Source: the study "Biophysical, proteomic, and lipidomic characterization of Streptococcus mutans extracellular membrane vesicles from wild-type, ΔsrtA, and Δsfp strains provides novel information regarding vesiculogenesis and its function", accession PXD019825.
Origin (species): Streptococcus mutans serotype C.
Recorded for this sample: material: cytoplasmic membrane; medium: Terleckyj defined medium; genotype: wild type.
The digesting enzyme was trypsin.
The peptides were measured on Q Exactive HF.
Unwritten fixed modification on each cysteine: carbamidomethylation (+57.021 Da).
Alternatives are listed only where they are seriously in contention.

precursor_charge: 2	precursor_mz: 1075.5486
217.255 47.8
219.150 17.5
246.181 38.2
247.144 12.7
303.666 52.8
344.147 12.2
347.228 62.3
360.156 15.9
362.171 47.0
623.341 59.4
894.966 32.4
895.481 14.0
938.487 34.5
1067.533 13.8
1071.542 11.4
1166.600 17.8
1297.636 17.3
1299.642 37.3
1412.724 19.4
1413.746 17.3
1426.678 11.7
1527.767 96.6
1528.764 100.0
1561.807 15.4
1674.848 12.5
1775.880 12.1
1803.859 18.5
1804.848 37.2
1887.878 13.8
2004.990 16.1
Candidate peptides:
  VFDVEPIRDEVLDFETVK	0.90
Precursor error: -5.4 ppm
Backbone bonds with an ion: 9 of 17
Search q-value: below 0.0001
Source protein: Formate acetyltransferase (pfl, Q59934)
Location: 459-476
Fragment ions:
- a2, 219.150
- y2, 246.181
- b2, 247.144
- DVE internal, 344.147
- y3, 347.228
- b3, 362.171
- y5, 623.341
- y15 2+, 894.966
- b9, 1071.542
- b11, 1299.642
- b12, 1412.724
- b13, 1527.767
- b13 iso1, 1528.764
- b14, 1674.848
- a15, 1775.880
- b15, 1803.859
- b15 iso1, 1804.848
- b16-NH3, 1887.878